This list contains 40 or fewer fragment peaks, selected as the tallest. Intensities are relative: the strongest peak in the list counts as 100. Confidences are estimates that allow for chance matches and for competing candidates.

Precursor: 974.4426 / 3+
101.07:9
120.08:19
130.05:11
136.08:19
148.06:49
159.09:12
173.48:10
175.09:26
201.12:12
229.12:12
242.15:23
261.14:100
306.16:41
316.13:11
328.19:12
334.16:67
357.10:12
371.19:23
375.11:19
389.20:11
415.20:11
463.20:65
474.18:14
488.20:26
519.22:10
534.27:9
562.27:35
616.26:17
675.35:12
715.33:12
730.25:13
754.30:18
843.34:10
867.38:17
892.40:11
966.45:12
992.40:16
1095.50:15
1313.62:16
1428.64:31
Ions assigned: [(101.07, "imm(Q)"), (120.08, "imm(F)"), (130.05, "y1-H2O"), (136.08, "imm(Y)"), (148.06, "y1"), (159.09, "imm(W)"), (201.12, "internal IS"), (229.12, "internal EV"), (242.15, "internal LQ"), (261.14, "y2"), (306.16, "a2"), (316.13, "internal WE"), (334.16, "b2"), (371.19, "y3-H2O"), (375.11, "internal GDSD"), (389.20, "y3"), (415.20, "internal WEV"), (463.20, "b3"), (519.22, "internal PSGNY"), (534.27, "a4"), (562.27, "b4"), (675.35, "b5"), (892.40, "b16++"), (1313.62, "b11"), (1428.64, "b12")]
Candidate sequences:
* FWEVISDEHGIDPSGNYVGDSDLQLE (prob. 90%)
PTMs: none; Elemental formula: C129H185N31O47; Theoretical neutral mass: 2920.3039 Da; Explained intensity: 74%; Backbone bonds with an ion: 10 of 25; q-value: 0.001; Neutral mass: 2920.306 Da; Peptide ends: one end was not made by the enzyme; Stretches of unproven order: F1-W2, S6-I11, P13-N16, Y17-L23

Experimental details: Species sampled: Homo sapiens. Sample conditions: strain: SH-SY5Y; material: conditioned culture medium (secretome); genotype: wild type; medium: serum-free RPMI. The digest was prepared with trypsin. The fragmentation method was HCD, and the measurements were made on Orbitrap Fusion.